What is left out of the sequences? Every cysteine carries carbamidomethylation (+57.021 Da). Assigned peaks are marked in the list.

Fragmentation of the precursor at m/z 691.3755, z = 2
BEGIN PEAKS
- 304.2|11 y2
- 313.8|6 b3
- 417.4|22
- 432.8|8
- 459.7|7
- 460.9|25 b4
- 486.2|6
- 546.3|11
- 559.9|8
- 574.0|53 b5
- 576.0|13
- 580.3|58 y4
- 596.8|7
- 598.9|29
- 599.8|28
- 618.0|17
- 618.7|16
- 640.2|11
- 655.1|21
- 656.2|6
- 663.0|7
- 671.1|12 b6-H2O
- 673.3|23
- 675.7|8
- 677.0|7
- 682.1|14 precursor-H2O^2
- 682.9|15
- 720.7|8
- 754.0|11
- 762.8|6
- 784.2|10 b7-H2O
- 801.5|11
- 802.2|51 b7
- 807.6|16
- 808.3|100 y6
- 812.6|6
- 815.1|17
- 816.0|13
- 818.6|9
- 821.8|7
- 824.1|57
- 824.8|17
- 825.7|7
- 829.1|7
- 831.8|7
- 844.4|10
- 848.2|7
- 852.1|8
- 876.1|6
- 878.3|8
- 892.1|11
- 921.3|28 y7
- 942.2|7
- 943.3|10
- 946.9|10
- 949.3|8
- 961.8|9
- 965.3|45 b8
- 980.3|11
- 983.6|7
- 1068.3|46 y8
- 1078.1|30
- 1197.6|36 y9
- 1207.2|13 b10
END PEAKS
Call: IAEFLDIYIER
Conf.: high
Modifications: none
Molecular formula: C65H100N14O19
Mass error: +5.4 ppm
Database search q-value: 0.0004
Protein's organism: Trichococcus patagoniensis
Measured neutral mass: 1380.736 Da
Order taken from the database: I1-A2, D6-I7

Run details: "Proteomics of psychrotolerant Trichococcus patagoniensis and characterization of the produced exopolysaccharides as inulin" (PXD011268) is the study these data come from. The sample under study is from Trichococcus patagoniensis. Protein cleavage by trypsin. Spectra were recorded on LTQ Orbitrap using CID fragmentation. Fragment masses are of low resolution, good to about 0.5 m/z.